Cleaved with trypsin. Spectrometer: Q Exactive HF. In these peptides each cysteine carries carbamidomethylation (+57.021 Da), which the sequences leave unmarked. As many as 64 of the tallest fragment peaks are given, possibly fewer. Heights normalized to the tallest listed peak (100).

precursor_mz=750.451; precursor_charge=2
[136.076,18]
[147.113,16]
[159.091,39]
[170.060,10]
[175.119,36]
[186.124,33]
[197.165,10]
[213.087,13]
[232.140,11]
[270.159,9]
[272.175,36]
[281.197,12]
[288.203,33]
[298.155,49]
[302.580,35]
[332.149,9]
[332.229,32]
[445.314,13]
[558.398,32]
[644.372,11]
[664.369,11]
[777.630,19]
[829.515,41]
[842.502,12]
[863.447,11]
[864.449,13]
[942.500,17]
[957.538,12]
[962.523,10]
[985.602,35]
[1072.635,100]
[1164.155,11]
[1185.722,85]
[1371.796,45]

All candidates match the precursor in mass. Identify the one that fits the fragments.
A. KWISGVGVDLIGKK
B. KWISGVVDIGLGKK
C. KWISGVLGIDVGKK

A
The b and y ion matches total 10 for A, 8 for B and 7 for C.

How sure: secure, 99%
Peaks accounted for:
y1 147.113
y3 332.229
y4 445.314
y5 558.398
y8 829.515
y10 985.602
y11 1072.635
y12 1185.722
y13 1371.796
b9 942.500
b2-NH3 298.155
GK internal 186.124
imm W 159.091